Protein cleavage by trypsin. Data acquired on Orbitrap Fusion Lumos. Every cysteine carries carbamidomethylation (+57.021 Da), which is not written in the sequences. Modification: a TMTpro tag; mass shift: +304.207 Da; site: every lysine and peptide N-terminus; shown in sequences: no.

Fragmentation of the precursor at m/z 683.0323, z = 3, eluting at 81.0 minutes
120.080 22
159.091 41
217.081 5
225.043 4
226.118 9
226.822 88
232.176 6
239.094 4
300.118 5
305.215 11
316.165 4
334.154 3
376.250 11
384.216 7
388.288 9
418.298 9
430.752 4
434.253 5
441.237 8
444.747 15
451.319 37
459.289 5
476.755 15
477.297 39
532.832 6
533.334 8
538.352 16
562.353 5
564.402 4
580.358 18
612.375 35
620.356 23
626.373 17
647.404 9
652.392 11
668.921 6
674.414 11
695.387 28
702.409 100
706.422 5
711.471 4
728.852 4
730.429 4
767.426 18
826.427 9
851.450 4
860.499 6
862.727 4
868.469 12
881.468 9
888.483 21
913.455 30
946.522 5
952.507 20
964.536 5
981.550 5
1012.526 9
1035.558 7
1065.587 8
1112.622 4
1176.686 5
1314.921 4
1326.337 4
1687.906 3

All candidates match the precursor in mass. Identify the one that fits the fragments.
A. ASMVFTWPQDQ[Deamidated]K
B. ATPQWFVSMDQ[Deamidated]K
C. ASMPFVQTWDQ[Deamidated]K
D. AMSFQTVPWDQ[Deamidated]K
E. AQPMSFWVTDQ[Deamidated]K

ATPQWFVSMDQ[Deamidated]K (B). Match counts for b and y ions: 4 for A, 11 for B, 7 for C, 6 for D and 4 for E.

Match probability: 0.99
Annotation:
ion	m/z
b4	702.409
imm(W)	159.091
b2	477.297
y1	451.319
y5	913.455
y3	695.387
imm(F)	120.080
b5	888.483
y2	580.358
a4	674.414
b1	376.250
whole tag	305.215
int PQ	226.118
y4	826.427
y6	1012.526
b6	1035.558
y2-H2O	562.353
b2-H2O	459.289
y9-NH3^2+	728.852
int WF	334.154